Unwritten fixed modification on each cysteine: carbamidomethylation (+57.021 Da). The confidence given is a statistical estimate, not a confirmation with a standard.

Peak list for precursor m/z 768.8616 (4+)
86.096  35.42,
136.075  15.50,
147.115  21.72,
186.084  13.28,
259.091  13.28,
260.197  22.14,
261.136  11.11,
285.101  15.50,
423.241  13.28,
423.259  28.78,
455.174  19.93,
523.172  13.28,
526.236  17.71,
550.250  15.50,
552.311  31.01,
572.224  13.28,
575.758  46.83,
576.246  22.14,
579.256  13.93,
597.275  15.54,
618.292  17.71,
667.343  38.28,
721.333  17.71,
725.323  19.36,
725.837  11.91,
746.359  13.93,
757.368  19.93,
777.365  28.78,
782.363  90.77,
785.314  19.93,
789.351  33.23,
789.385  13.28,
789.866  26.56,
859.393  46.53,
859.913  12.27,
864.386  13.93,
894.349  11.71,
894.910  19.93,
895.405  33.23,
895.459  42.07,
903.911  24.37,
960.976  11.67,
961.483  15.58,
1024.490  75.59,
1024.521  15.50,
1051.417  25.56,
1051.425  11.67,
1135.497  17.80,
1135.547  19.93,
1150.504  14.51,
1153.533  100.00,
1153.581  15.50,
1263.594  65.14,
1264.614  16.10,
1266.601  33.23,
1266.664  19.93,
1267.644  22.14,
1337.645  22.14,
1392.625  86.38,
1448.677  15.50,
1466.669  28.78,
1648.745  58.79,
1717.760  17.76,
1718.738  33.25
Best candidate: HM[Oxidation]TADAAAHEVIEGQASALEELDDEYLK
Conf.: 99%
Mods: oxidation on M2 | Molecular formula: C130H202N34O50S | Calculated mass: 3071.4030 Da | Explained intensity: 72% | Backbone bonds with an ion: 21 of 27 | Protein match: Phosphoenolpyruvate-protein phosphotransferase (ptsI, P08839) | Position in protein: 97-124 | Protein's organism: Escherichia coli | Stretches of unproven order: H1-M2, T3-D5, H9-E10
Matched peaks: [(86.096, "immonium L/I"), (136.075, "immonium Y"), (147.115, "y1"), (259.091, "internal EE"), (260.197, "y2"), (285.101, "b2"), (423.259, "y3"), (523.172, "internal DDEY"), (550.250, "b16+++"), (552.311, "y4"), (572.224, "b5"), (575.758, "b11++"), (579.256, "b17+++"), (667.343, "y5"), (721.333, "b8-CH4SO"), (725.323, "b14++"), (782.363, "y6"), (785.314, "b8"), (789.351, "b15++"), (859.393, "b17-H2O++"), (894.910, "b18-H2O++"), (895.405, "b18-NH3++"), (895.459, "y7"), (903.911, "b18++"), (1024.490, "y8"), (1051.425, "b10"), (1135.497, "y9-H2O"), (1135.547, "y20-H2O++"), (1150.504, "b11"), (1153.533, "y9"), (1263.594, "b12"), (1266.601, "y10"), (1337.645, "y11"), (1392.625, "b13"), (1648.745, "b16"), (1717.760, "b17-H2O"), (1718.738, "b17-NH3")]

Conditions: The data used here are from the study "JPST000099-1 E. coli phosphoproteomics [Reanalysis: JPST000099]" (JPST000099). Source organism: Escherichia coli. Sample details: extract: phosphopeptide enrichment. Peptides were produced with trypsin as the protease. Instrument for these spectra: TripleTOF 5600.